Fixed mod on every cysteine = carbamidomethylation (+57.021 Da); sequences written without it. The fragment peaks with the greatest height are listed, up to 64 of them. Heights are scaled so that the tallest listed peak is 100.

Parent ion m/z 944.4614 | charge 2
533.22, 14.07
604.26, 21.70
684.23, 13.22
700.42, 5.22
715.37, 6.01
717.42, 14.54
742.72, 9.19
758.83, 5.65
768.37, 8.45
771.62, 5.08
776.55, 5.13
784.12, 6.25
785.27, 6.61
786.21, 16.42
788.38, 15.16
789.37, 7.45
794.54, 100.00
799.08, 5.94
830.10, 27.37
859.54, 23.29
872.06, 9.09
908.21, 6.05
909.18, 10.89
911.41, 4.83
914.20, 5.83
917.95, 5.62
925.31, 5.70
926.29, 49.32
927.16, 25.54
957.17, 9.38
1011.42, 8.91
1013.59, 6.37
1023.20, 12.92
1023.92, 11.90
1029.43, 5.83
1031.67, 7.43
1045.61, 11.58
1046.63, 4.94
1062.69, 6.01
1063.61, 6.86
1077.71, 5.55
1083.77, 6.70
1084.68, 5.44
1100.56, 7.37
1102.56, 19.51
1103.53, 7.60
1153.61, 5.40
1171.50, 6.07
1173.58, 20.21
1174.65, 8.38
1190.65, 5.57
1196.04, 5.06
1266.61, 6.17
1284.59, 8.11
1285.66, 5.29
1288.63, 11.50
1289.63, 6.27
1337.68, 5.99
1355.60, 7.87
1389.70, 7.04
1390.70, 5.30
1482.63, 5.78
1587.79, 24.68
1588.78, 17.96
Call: TGAAPTTDAGWAALAGSANGK, very strong, 99%
Formula: C80H126N24O29; Monoisotopic mass: 1886.9123 Da; Error: -2.1 ppm; Matched intensity: 61%; Bonds covered: 12 of 20; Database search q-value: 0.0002; Stretches of unproven order: T1-A3, P5-T6, G16-K21
Peak assignments:
| m/z | ion |
|---|---|
| 794.54 | y17++ |
| 830.10 | y18++ |
| 1587.79 | y17+ |
| 859.54 | y10+ |
| 604.26 | y7+ |
| 1173.58 | y13+ |
| 1102.56 | y12+ |
| 1588.78 | y17+ 13C |
| 788.38 | y9+ |
| 717.42 | y8+ |
| 533.22 | y6+ |
| 1045.61 | y11+ |
| 1288.63 | y14+ |
| 1011.42 | b11-H2O+ |
| 768.37 | b9-H2O+ |
| 1174.65 | y13+ 13C |
| 1284.59 | b14+ |
| 1355.60 | b15+ |
| 1103.53 | y12+ 13C |
| 789.37 | y9+ 13C |
| 1100.56 | b12+ |
| 1389.70 | y15+ |
| 1289.63 | y14+ 13C |
| 1266.61 | b14-H2O+ |
| 1171.50 | b13+ |
| 715.37 | b8+ |
| 1337.68 | b15-H2O+ |
| 1029.43 | b11+ |
| 1153.61 | b13-H2O+ |
| 1390.70 | y15+ 13C |
| 1285.66 | b14+ 13C |
| 700.42 | y8-NH3+ |
| 1046.63 | y11+ 13C |

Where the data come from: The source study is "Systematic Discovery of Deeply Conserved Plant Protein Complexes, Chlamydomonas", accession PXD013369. Sampled organism(s): Chlamydomonas reinhardtii. Co-fractionation mass spectrometry (CF-MS) of Chlamydomonas reinhardtii native protein extracts, used to find conserved plant protein complexes. Whole-organism extract of strain UTEX 90 was separated by size exclusion and by ion exchange chromatography. An attempted nuclear extract of the cell-wall-less strain UTEX 2337 was separated by size exclusion. Each fraction was analysed by LC-MS/MS. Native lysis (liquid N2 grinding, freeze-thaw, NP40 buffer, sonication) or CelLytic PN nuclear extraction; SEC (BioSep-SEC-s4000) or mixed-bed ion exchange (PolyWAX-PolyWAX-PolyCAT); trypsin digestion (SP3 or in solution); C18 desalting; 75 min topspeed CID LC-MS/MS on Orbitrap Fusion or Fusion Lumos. For digestion, trypsin was used. Fragments were measured at unit resolution, so match them within 0.5 m/z.